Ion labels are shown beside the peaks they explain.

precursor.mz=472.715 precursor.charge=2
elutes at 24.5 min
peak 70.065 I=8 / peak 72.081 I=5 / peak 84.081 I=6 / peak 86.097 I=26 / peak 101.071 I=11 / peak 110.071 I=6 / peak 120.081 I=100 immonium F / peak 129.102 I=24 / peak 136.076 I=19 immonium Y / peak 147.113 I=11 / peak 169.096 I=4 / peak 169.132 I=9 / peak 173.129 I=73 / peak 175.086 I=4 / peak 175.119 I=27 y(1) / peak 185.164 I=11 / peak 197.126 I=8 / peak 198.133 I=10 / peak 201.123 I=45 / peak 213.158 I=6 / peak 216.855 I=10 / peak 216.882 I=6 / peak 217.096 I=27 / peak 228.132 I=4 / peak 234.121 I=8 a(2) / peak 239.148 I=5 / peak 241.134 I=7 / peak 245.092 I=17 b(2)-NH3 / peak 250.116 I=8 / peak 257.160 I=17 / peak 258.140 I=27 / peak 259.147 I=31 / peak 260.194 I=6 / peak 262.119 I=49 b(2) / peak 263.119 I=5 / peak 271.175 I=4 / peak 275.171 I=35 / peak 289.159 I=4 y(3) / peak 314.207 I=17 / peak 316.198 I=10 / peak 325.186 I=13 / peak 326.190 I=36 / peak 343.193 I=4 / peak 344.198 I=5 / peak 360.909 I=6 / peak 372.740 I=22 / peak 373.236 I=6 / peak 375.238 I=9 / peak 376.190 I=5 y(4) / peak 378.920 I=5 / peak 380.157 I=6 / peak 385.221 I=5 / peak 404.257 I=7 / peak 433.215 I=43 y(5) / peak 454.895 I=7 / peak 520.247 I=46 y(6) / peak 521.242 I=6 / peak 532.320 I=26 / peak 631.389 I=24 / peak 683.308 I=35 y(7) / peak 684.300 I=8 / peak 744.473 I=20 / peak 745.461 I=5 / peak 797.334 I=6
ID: FNYSGSGGR
Confidence: 99%
PTMs: none
Elemental formula: C40H57N13O14
Share of listed intensity explained: 33%
Cleavages seen: 6 of 8
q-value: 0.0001
Organism: Mus musculus
Neutral mass: 943.415 Da
Order not shown by the fragments: F1-N2

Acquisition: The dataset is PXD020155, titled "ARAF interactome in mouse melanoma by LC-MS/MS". Origin (species): Mus musculus. Conditions of this sample: strain: NRAS-mutated mouse melanoma cells; material: cultured melanoma cells; medium: HAM F-12 with 10% fetal bovine serum; extract: anti-ARAF immunoprecipitation, on-bead tryptic digest. The protease here was trypsin. Fragmentation: HCD; instrument: Q Exactive HF-X.